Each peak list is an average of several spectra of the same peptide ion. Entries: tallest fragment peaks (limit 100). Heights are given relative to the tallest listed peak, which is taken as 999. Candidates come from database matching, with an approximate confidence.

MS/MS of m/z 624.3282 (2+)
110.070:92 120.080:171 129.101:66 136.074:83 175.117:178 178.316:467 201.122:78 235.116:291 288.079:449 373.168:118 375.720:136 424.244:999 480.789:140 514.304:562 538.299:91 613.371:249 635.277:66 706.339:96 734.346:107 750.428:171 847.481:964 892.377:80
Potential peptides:
  GDDIPHVPNKR | firm, 99%
PTMs: none
Chemical formula: C53H86N18O17
Calculated monoisotopic mass: 1246.6418 Da
Species: Escherichia coli
Order not shown by the fragments: G1-D2, P8-K10
Peaks accounted for:
y7²⁺ 424.244
y7 847.481
y4 514.304
b3 288.079
int PH 235.116
y5 613.371
y1 175.117
y6 750.428
y8²⁺ 480.789
y6²⁺ 375.720
b7 734.346
a7 706.339
immonium H 110.070
y9²⁺ 538.299
b6 635.277

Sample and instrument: The sample under study is from Escherichia coli. Fragmentation by HCD.